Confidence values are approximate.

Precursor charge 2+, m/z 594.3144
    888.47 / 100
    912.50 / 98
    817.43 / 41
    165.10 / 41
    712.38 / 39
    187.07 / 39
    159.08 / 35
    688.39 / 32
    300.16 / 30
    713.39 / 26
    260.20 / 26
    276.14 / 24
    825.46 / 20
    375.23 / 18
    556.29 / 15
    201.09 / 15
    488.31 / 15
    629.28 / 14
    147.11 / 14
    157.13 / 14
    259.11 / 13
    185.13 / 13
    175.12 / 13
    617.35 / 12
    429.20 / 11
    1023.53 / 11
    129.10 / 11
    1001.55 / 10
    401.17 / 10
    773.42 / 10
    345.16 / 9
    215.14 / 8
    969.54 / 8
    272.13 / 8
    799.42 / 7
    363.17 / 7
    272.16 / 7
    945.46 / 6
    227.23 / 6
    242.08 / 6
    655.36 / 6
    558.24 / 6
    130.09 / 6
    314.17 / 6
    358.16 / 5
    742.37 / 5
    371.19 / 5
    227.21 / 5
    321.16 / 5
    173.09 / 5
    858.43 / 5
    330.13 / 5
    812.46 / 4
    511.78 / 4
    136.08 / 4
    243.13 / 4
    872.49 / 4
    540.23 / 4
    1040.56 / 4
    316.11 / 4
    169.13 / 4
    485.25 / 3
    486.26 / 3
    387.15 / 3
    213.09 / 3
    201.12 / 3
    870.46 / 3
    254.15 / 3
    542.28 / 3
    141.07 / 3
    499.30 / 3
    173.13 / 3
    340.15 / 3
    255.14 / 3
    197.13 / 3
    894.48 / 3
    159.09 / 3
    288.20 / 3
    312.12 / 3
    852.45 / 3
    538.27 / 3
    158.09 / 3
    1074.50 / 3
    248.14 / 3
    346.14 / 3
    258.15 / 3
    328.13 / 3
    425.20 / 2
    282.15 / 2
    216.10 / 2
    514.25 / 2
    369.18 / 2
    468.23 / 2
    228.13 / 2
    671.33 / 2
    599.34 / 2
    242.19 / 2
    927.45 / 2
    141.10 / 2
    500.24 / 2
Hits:
* DAIAEAELDLK, near certain
Modified residues: none; Molecular formula: C51H86N12O20; Theoretical neutral mass: 1186.6081 Da; Precursor error: +5.1 ppm; Source protein: Calcium uniporter protein, mitochondrial (mcu, Q08BI9); Position in protein: 346-356; Taxon: Danio rerio; Neutral mass: 1186.614 Da; Order not fixed by the main ion series: D1-A2
Ions assigned:
| m/z | ion |
|---|---|
| 129.10 | y(1)-H2O |
| 130.09 | y(1)-NH3 |
| 147.11 | y(1) |
| 159.08 | a(2) |
| 187.07 | b(2) |
| 242.19 | y(2)-H2O |
| 260.20 | y(2) |
| 272.13 | internal-AEA |
| 272.16 | a(3) |
| 282.15 | b(3)-H2O |
| 300.16 | b(3) |
| 312.12 | internal-EAE-H2O |
| 314.17 | internal-IAE |
| 330.13 | internal-EAE |
| 340.15 | internal-ELD-H2O |
| 358.16 | internal-ELD |
| 371.19 | b(4) |
| 375.23 | y(3) |
| 401.17 | internal-AEAE |
| 429.20 | internal-AELD |
| 488.31 | y(4) |
| 500.24 | b(5) |
| 599.34 | y(5)-H2O |
| 617.35 | y(5) |
| 688.39 | y(6) |
| 799.42 | y(7)-H2O |
| 817.43 | y(7) |
| 870.46 | y(8)-H2O |
| 888.47 | y(8) |
| 1001.55 | y(9) |
Another precursor seems to contribute: RTGAIVDVPVGEELLGR (3+), giving y(1) 175.12, b(5) 499.30, b(7) 713.39, y(7) 773.42, b(8) 812.46, y(8) 872.49, y(9) 969.54

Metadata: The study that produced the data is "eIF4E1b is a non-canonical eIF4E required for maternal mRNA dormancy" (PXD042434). Sample origin: Danio rerio. Digestion enzyme: trypsin. Precursors were fragmented using HCD.